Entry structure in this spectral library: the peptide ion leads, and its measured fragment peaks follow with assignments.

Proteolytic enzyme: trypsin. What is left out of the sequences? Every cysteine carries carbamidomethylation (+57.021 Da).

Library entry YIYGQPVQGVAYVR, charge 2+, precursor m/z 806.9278
(101.0695,26)
(136.0756,29) immonium Y
(197.1346,21)
(210.0277,24)
(249.1615,96) a2
(274.1898,20) y2
(277.1610,49) b2
(325.1866,29) int QPV
(339.1638,15)
(349.1409,24)
(349.1545,57) int YGQ
(437.2594,22) y3
(449.9247,24)
(484.2167,15)
(498.9406,20)
(508.2848,14) y4
(512.2137,20)
(549.8022,19)
(552.3106,15)
(625.2960,45) b5
(660.3440,11) y12-NH3^2
(664.3909,57) y6
(669.3561,16)
(705.2609,15)
(792.4389,44) y7
(891.4918,21) y8
(969.3380,20)
(988.5241,48)
(988.5330,57)
(988.5419,62)
(988.5508,76)
(988.5597,86) y9
(988.5685,100)
(988.5775,100)
(988.5863,71)
(988.5952,48)
(988.6041,38)
(988.6219,29)
(1040.4215,30)
(1116.6293,35) y10
(1117.5978,22)
(1141.4641,26)
(1173.6238,55)
(1173.6500,15) y11
(1173.6718,38)
(1174.6494,24)
(1319.6942,21) y12-NH3
(1336.6614,43)
(1336.7526,43)
(1337.7101,20)
(1337.7927,12)
(1498.6187,10)
(1612.8688,45)
Probability: 99%